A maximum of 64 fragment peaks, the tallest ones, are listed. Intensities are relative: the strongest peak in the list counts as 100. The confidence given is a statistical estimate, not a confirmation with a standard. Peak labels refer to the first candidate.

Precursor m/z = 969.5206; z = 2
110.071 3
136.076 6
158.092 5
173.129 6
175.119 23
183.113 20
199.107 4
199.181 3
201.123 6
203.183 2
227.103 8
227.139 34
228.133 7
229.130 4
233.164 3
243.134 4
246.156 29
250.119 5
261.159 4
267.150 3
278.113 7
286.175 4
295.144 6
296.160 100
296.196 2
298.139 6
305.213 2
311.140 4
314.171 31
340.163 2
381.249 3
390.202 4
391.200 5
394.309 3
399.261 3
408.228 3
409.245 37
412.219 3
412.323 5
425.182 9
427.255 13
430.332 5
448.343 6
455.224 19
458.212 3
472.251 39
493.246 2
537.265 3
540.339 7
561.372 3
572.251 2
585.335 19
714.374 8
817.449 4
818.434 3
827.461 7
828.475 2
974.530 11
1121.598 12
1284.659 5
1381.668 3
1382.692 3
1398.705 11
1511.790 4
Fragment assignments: 175.119 y1+ +R, 246.156 y2+ +A, 472.251 y4+ +PE, 585.335 y5+ +I, 714.374 y6+ +E, 827.461 y7+ +L, 974.530 y8+ +F, 1121.598 y9+ +F, 1284.659 y10+ +Y, 1398.705 y11+ +N, 1511.790 y12+ +I, 227.139 b2+ +[+42.0106]-AL, 314.171 b3+ +S, 427.255 b4+ +L, 540.339 b5+ +I, 817.449 b7+ +NY, 158.092 y1-NH3+, 229.130 y2-NH3+, 455.224 y4-NH3+, 1381.668 y11-NH3+, 296.160 b3-H2O+, 409.245 b4-H2O+, 286.175 a3+, 399.261 a4+, 173.129 LS-CO internal, 183.113 LS-H2O internal, 199.107 PE-CO internal, 201.123 LS internal, 227.103 PE internal, 228.133 IN internal, 233.164 FL-CO internal, 243.134 LE internal, 250.119 NY-CO internal, 261.159 FL internal, 267.150 FF-CO internal, 278.113 NY internal, 295.144 FF internal, 298.139 PEA internal, 311.140 YF internal, 390.202 FLE internal, 391.200 INY internal, 408.228 FFL internal, 425.182 NYF internal, 572.251 NYFF internal, 136.076 imm. Y
Putative IDs:
- [+42.0106]-ALSLINYFFLEIPEAR - high, 99%
Modified residues: acetylation on the N-terminus
Theoretical neutral mass: 1937.0299 Da
Explained intensity: 90%
Bonds covered: 13 of 15
Protein's organism: Phaeodactylum tricornutum
Observed mass: 1937.027 Da

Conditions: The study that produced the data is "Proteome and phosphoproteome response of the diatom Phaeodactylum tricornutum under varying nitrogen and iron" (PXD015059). Sample from Phaeodactylum tricornutum. The proteins had been digested by trypsin. Source instrument: LTQ Orbitrap Velos.